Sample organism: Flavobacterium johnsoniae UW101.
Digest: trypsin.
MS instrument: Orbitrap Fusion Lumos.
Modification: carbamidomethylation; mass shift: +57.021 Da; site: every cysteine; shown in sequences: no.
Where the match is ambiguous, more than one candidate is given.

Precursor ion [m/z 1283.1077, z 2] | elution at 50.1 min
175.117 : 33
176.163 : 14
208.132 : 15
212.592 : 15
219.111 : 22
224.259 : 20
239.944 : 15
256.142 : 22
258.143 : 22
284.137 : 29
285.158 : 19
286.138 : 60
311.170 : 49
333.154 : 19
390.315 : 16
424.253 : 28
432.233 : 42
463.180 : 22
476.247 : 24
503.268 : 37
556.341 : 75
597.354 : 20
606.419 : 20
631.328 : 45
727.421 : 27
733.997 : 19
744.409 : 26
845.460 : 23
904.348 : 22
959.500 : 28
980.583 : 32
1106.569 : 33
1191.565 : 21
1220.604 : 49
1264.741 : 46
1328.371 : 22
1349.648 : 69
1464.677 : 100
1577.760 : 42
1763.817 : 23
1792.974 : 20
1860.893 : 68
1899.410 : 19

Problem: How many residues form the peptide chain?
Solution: 22 amino acid residues.

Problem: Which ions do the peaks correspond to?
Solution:
175.117 → y1
219.111 → internal-FA
256.142 → internal-PW-CO
258.143 → a3
284.137 → internal-PW
286.138 → b3
333.154 → internal-FAN
432.233 → y3
476.247 → internal-FNTI
503.268 → y4
631.328 → y5
744.409 → y6
845.460 → y7
959.500 → y8
1106.569 → y9
1220.604 → y10
1349.648 → y11
1464.677 → y12
1577.760 → y13
1860.893 → y15

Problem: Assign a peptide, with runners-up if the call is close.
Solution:
- DGIFANSPWIDENFNTIQAWAR	99%

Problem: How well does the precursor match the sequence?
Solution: A theoretical m/z of 1283.1115 puts the error at -3.0 ppm.

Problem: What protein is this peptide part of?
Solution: Transporter (Fjoh_5008, A5F9W0), residues 77 to 98.

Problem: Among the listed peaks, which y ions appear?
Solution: y1, y3, y4, y5, y6, y7, y8, y9, y10, y11, y12, y13 and y15.

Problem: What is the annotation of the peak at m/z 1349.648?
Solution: The ion observed at m/z 1349.648 is y11. It represents the last 11 residues (ENFNTIQAWAR), charge 1+.